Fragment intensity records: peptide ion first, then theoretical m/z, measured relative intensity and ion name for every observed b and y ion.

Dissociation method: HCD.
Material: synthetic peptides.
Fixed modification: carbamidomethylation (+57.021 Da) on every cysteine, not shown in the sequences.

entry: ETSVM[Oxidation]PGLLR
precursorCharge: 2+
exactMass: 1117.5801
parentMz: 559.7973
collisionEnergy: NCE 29
mz: [175.119,231.098,288.203,318.130,351.702,401.287,417.198,444.752,458.309,495.276,555.361,702.397,801.465,888.497]
intensity: [4,4,4,2,12,2,2,2,3,1,100,41,7,17]
label: ["y1","b2","y2","b3","y6^2","y3","b4","y8^2","y4","y9^2","y5","y6","y7","y8"]

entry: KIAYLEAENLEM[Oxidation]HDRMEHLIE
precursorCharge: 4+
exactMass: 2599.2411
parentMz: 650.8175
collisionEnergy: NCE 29
mz: [148.060,242.186,261.145,313.223,359.710,476.287,511.287,589.371,590.282,628.286,663.800,718.413,728.321,743.014,763.349,779.882,780.709,784.863,789.451,841.885,906.406,918.493,941.925,1032.536]
intensity: [100,13,25,6,3,27,5,30,5,6,14,35,35,37,6,6,13,16,25,35,14,14,21,8]
label: ["y1","b2","y2","b3","b6^2","b4","y4","b5","y9^2","y15^3","y10^2","b6","y11^2","b18^3","y18^3","b13^2","b19^3","y12^2","b7","y13^2","y14^2","b8","y15^2","b9"]

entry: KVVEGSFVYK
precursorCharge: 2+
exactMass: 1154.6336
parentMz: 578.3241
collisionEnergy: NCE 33
mz: [147.113,228.171,310.176,327.239,409.245,456.282,556.313,600.335,643.345,700.366,747.404,829.409,846.472,928.477,1009.535,1027.546]
intensity: [20,11,40,6,12,1,6,4,5,27,14,35,18,100,5,38]
label: ["y1","b2","y2","b3","y3","b4","y4","b6","y5","y6","b7","y7","b8","y8","b9","y9"]